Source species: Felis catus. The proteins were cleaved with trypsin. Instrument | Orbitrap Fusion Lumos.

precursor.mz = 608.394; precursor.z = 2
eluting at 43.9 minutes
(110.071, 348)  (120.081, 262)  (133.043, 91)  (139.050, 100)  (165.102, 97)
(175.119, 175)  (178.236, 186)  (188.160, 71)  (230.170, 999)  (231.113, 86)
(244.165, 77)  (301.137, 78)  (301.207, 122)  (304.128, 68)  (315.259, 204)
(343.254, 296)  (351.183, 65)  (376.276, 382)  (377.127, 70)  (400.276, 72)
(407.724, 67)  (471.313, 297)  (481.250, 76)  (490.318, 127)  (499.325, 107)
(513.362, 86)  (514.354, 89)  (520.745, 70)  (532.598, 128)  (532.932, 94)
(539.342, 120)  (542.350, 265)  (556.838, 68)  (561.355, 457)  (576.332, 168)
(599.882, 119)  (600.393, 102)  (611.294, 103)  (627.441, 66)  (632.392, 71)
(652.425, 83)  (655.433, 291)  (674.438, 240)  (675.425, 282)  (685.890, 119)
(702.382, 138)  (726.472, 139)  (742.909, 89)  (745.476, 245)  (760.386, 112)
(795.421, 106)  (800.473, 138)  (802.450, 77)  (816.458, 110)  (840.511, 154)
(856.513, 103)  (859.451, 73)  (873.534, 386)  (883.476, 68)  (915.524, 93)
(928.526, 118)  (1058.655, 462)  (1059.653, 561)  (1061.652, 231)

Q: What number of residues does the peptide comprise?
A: Its length is 7 residues.

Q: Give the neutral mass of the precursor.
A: 1214.773 Da, where the mass equals 2 times (m/z − 1.00728).

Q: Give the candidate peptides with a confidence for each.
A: [TMT6plex]-IQAIANK[TMT6plex] (0.99)

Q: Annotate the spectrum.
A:
mz,ion
376.28,y(1)
490.32,y(2)
561.36,y(3)
674.44,y(4)
745.48,y(5)
873.53,y(6)
343.25,b(1)
471.31,b(2)
542.35,b(3)
655.43,b(4)
726.47,b(5)
840.51,b(6)
856.51,y(6)-NH3
315.26,a(1)
514.35,a(3)
627.44,a(4)
599.88,precursor-NH3++
230.17,cleaved tag

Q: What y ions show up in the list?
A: y1, y2, y3, y4, y5 and y6.